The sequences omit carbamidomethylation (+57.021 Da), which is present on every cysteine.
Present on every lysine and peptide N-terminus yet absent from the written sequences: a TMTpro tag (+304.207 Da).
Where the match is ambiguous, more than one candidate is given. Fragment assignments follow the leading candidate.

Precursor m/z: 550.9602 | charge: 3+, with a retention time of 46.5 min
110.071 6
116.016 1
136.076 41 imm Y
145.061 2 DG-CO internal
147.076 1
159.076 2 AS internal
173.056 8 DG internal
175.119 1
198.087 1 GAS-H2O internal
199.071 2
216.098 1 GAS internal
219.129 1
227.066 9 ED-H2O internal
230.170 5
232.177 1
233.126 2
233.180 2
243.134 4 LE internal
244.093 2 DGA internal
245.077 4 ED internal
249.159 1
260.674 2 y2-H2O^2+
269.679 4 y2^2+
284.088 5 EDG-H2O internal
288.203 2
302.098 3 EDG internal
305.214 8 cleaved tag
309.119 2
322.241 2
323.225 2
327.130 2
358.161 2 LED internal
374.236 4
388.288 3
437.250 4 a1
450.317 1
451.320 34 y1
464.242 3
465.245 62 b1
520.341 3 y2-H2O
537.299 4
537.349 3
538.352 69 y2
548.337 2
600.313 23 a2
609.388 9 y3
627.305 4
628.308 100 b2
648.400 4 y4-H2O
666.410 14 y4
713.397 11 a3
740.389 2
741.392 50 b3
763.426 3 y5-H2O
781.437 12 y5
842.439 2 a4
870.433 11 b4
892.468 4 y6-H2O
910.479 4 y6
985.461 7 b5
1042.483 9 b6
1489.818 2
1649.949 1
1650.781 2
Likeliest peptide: CYLEDGASK (0.99)
Mods: only the fixed ones
Molecular formula: C59[13C]14H117N13[15N]4O23S
Calculated monoisotopic mass: 1649.8580 Da
Share of listed intensity explained: 89%
Protein: Neuronal growth regulator 1 (Negr1, Q9Z0J8)
Neutral mass: 1649.859 Da
Order not shown by the fragments: none

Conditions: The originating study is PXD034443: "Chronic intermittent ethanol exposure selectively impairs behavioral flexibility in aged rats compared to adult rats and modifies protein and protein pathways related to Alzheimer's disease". The sample was prepared from Rattus norvegicus. Sample conditions: material: hippocampus; time: young adult (8 weeks old at start); tmt mix: ethanol gavage and water gavage rats; fraction: 22. Digestion enzyme: trypsin. Which instrument? Q Exactive HF.